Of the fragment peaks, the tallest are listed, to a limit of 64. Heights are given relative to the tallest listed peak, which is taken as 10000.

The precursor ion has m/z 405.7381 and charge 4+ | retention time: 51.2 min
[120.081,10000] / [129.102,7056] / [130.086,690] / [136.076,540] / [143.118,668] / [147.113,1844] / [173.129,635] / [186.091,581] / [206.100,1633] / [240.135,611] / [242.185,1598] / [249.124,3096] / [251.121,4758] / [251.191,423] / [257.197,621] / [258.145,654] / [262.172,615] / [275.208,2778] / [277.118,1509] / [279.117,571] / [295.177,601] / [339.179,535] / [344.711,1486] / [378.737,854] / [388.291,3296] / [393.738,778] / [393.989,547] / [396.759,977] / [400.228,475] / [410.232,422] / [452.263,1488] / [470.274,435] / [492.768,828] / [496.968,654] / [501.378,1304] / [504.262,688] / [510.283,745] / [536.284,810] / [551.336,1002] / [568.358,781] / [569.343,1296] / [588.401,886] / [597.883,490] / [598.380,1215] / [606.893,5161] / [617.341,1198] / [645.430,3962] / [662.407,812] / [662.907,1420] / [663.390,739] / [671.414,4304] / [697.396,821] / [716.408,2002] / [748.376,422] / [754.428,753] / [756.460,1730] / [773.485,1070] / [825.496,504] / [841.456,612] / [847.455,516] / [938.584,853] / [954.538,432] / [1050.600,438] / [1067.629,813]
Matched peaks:
120.081 F immonium
129.102 y1-H2O
130.086 y1-NH3
147.113 y1
240.135 internal-GSI-H2O
242.185 internal-LK
249.124 internal-FE-CO
251.121 a2
251.191 y4++
257.197 y2-H2O
258.145 internal-GSI
275.208 y2
277.118 internal-FE
279.117 b2
378.737 y7-NH3++
388.291 y3
470.274 internal-EARL
496.968 y13+++
501.378 y4
597.883 y11-H2O++
598.380 y11-NH3++
606.893 y11++
645.430 y6
662.407 y12-H2O++
662.907 y12-NH3++
671.414 y12++
748.376 b6
756.460 y7-NH3
773.485 y7
847.455 b7
Peptide candidates:
* MFEARLVQGSILKK, near certain
PTMs: none
Elemental formula: C73H126N20O19S
Intensity explained: 69%
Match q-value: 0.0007
Protein match: Proliferating cell nuclear antigen (PCNA, P12004)
Neutral mass: 1618.923 Da

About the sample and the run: Species listed for the study: Escherichia coli and Homo sapiens. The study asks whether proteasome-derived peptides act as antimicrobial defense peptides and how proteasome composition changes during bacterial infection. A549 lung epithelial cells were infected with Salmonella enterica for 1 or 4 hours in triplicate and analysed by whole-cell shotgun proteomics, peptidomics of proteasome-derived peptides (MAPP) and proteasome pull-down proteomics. Sample details: strain: A549; material: cells. No protease was used to prepare these peptides. Fragmentation: HCD; instrument: Orbitrap Exploris 480.